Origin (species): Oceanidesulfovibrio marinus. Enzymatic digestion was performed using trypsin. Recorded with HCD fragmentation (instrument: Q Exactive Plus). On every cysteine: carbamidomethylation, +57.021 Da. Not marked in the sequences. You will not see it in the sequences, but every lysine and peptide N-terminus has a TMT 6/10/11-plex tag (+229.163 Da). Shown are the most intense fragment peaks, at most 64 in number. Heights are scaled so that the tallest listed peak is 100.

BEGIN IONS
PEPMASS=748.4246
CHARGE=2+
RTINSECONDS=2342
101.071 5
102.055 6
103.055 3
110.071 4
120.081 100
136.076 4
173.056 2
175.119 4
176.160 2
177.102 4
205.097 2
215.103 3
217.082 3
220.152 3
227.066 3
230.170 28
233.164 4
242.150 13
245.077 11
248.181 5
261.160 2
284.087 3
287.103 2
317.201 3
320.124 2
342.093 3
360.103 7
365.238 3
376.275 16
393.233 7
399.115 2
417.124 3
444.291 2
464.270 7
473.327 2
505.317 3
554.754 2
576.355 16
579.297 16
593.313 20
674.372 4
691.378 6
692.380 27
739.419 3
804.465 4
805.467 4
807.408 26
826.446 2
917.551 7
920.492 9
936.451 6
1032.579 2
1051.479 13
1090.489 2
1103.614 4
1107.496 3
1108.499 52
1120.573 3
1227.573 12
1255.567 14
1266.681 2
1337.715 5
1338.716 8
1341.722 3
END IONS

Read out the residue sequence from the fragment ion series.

The precursor ion at m/z 748.4246 carries charge 2+, so its neutral mass is 1494.835 Da.

We read the y series from the C-terminus, starting from water plus a proton (19.018):
y1 376.275: +357.257 = K(+229.16)
y2 505.317: +129.042 = E
y3 576.355: +71.038 = A
y4 691.378: +115.023 = D
y5 804.465: +113.087 = L/I
y6 917.551: +113.086 = L/I
y7 1032.579: +115.028 = D
y8 1103.614: +71.035 = A
From the final y ion to the full peptide (MH+): 392.23 = Y with the terminal +229.16

Stepping through the b ions from the N-terminus, beginning from a proton (1.007):
b1 393.233: +392.226 = Y with the terminal +229.16
b2 464.270: +71.037 = A
b3 579.297: +115.027 = D
b4 692.380: +113.083 = L/I
b5 805.467: +113.087 = L/I
b6 920.492: +115.025 = D
b8 1120.573: +200.081 = a gap that may be A + E (this step gives no order)
From the final b ion to the whole peptide (MH+ minus water): 357.26 = K(+229.16)

Peptide: YADLLDAEK | calculated mass: 1494.834 Da. These steps cannot tell L from I.

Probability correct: 0.99
Ions assigned:
- y1, 376.275
- y2, 505.317
- y3, 576.355
- y4, 691.378
- y5, 804.465
- y6, 917.551
- y7, 1032.579
- y8, 1103.614
- b1, 393.233
- b2, 464.270
- b3, 579.297
- b4, 692.380
- b5, 805.467
- b6, 920.492
- b8, 1120.573
- b4-18, 674.372
- a1, 365.238
- p-18^2, 739.419
- imm E, 102.055
- imm Y, 136.076
- whole tag, 230.170